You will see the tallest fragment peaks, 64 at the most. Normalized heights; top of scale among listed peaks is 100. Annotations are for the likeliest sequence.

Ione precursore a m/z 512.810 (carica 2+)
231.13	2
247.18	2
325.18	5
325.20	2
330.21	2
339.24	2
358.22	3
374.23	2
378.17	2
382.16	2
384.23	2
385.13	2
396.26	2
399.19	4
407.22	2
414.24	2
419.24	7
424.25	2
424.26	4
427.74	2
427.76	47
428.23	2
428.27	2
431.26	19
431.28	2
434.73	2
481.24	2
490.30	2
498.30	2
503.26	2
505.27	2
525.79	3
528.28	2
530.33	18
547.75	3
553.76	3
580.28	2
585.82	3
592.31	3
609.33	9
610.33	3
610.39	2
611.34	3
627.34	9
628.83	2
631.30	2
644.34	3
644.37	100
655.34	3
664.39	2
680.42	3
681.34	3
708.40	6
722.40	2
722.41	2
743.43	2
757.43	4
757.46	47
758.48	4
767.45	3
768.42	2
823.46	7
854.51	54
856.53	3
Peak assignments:
* 431.26 = y4
* 530.33 = y5 +V
* 644.37 = y6 +N
* 757.46 = y7 +I
* 854.51 = y8 +P
* 427.76 = y8++
* 414.24 = y4-NH3
* 627.34 = y6-NH3
* 419.24 = y8-NH3++
* 424.26 = int PINV
* 609.33 = int PINVGQ
Peptide: GLPINVGQVK
Reliability: very high, 99%
Theoretical neutral mass: 1023.6077 Da | Bond coverage: 5 of 9 | Taxon: Candidatus Lokiarchaeum | Precursor neutral mass: 1023.605 Da | Residues whose order the peaks leave open: G1-L2, G7-K10

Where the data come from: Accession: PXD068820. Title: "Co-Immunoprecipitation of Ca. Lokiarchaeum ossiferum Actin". The sample originates from Candidatus Lokiarchaeum ossiferum. Sample conditions: material: formaldehyde-crosslinked cell lysate; treatment: anti-Lokiactin antibody pull-down; extract: immunoprecipitation, on-bead digest. The digest was prepared with trypsin. Instrument for these spectra: timsTOF HT.